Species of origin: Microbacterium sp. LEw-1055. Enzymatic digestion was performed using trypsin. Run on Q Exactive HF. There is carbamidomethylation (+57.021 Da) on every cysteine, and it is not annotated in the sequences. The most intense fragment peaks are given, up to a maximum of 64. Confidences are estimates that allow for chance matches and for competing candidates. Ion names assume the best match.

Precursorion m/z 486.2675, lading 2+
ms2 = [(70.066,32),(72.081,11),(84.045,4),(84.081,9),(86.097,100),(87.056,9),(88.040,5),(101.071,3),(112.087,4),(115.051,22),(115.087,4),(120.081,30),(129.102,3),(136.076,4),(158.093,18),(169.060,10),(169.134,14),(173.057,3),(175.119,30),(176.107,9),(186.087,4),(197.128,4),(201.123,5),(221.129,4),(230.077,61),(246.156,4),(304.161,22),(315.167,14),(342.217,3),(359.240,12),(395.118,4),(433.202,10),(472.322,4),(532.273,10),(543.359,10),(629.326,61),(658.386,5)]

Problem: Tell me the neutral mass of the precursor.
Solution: (m/z − 1.00728) × 2 = 970.520 Da.

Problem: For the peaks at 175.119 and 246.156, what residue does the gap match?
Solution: A residue mass of 71.037, that of alanine (A), matches the observed gap of 71.037.

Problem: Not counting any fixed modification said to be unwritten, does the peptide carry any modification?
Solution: The answer is no.

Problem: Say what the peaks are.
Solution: 175.119 = y1, 246.156 = y2, 359.240 = y3, 472.322 = y4, 543.359 = y5, 658.386 = y6, 186.087 = b2, 169.060 = b2-NH3, 158.093 = a2, 84.045 = imm. Q-NH3, 86.097 = imm. L/I, 87.056 = imm. N, 88.040 = imm. D, 101.071 = imm. Q, 112.087 = imm. R-NH3

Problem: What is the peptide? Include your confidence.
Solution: ANQDAILAR
Match probability: 99%
Likely also present: GGDLPVEER (2+), giving 115.051 = b2, 230.077 = b3, 304.161 = y2, 433.202 = y3, 532.273 = y4, 629.326 = y5